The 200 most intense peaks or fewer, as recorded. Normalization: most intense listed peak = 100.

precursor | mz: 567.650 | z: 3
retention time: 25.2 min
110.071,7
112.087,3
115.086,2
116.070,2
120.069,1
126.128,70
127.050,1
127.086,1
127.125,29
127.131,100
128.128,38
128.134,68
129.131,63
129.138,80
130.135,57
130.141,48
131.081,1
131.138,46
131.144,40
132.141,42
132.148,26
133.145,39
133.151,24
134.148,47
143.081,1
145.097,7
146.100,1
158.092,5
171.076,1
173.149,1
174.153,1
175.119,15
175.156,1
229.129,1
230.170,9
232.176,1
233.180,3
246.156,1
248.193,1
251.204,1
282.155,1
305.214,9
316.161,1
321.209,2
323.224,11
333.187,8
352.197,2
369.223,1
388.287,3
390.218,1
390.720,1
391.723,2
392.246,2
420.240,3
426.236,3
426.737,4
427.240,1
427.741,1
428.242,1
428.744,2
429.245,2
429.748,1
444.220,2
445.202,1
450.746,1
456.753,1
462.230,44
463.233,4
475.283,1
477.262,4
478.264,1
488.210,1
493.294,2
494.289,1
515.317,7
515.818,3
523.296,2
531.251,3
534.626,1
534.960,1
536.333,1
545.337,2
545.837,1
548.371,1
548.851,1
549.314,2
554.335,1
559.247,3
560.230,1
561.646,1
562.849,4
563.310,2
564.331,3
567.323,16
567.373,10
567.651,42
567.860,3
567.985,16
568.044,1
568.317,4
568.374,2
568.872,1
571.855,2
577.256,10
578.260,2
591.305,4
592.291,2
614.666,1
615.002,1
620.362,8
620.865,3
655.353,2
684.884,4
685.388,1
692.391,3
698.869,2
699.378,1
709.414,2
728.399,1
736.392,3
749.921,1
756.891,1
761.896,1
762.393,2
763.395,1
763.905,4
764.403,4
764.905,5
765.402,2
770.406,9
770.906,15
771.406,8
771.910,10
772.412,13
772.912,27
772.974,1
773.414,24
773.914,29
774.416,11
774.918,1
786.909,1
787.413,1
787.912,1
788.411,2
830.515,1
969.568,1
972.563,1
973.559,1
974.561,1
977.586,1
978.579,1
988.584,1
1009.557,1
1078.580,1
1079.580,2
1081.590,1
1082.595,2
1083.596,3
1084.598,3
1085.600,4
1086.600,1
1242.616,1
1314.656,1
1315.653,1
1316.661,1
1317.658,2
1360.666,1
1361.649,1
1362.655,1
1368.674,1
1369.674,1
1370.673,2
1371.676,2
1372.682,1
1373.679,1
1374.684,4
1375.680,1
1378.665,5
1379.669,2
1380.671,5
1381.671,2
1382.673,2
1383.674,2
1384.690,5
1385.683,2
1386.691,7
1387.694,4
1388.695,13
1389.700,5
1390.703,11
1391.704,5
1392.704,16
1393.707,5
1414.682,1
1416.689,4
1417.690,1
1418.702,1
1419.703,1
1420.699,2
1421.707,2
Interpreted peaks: 175.119 [y1 +R] | 246.156 [y2 +A] | 333.187 [y3 +S] | 462.230 [y4 +E] | 577.256 [y5 +N[+0.9840]] | 1009.557 [y6 +K[+304.2071]] | 655.353 [y9(2+) +TAQ] | 392.246 [b1 +[+304.2071]-S] | 493.294 [b2 +T] | 564.331 [b3 +A] | 692.391 [b4 +Q] | 562.849 [b5(2+) +K[+304.2071]] | 620.362 [b6(2+) +N[+0.9840]] | 684.884 [b7(2+) +E] | 728.399 [b8(2+) +S] | 158.092 [y1-NH3] | 229.129 [y2-NH3] | 316.161 [y3-NH3] | 444.220 [y4-H2O] | 445.202 [y4-NH3] | 559.247 [y5-H2O] | 560.230 [y5-NH3] | 475.283 [b2-H2O] | 554.335 [b5-NH3(2+)] | 536.333 [a3] | 561.646 [prec-H2O(3+)] | 567.651 [prec(3+)] | 112.087 [R-NH3 immonium] | 305.214 [intact tag] | 126.128 [reporter ion] | 127.125 [reporter ion] | 127.131 [reporter ion] | 128.128 [reporter ion] | 128.134 [reporter ion] | 129.131 [reporter ion] | 129.138 [reporter ion] | 130.135 [reporter ion] | 130.141 [reporter ion] | 131.138 [reporter ion] | 131.144 [reporter ion] | 132.141 [reporter ion] | 132.148 [reporter ion] | 133.145 [reporter ion] | 133.151 [reporter ion] | 134.148 [reporter ion] | 463.233 [y4 M+1] | 567.985 [prec(3+) M+1] | 568.317 [prec(3+) M+2] | 578.260 [y5 M+1] | 620.865 [b6(2+) M+1] | 685.388 [b7(2+) M+1]
Proposed peptide: [+304.2071]-STAQK[+304.2071]N[+0.9840]ESAR (prob. 99%)
Modified residues: a TMTpro tag on the N-terminus, a TMTpro tag on K5 and deamidation on N6
Theoretical neutral mass: 1699.9350 Da
Bond coverage: 9 of 9
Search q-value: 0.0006
Source protein: Myosin-11 (MYH11, P35749)
Protein's organism: Homo sapiens
Observed mass: 1699.928 Da
Order taken from the database: none

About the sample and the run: Biological source: Homo sapiens. Proteins were digested with trypsin. MS2 spectra: HCD, acquired on Orbitrap Exploris 480.